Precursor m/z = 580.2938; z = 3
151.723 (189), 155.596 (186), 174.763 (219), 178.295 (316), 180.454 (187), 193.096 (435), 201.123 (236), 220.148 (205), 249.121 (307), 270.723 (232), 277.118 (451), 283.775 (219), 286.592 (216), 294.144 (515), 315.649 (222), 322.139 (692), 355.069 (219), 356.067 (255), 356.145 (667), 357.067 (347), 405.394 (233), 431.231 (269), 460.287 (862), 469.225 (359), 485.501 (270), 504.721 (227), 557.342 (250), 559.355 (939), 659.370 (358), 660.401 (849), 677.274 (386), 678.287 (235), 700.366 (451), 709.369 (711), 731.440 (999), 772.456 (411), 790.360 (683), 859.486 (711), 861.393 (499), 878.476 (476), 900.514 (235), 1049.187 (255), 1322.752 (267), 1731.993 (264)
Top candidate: (cam)-YTPEEIAM(ox)ATVTALR (tentative, 60%)
Peak assignments: 193.096 [a1+], 201.123 [int. TV], 294.144 [a2+], 322.139 [b2+], 356.145 [int. PEE], 431.231 [y8-NH3++], 460.287 [y4+], 469.225 [int. PEEI], 559.355 [y5+], 660.401 [y6+], 677.274 [b5+], 700.366 [y13-H2O++], 709.369 [y13++], 731.440 [y7+], 790.360 [b6+], 861.393 [b7+], 878.476 [y8+]

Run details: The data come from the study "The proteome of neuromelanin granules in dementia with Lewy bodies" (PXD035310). The sample originates from Homo sapiens. Protein cleavage by trypsin. Run on Orbitrap Fusion Lumos, fragmented with HCD.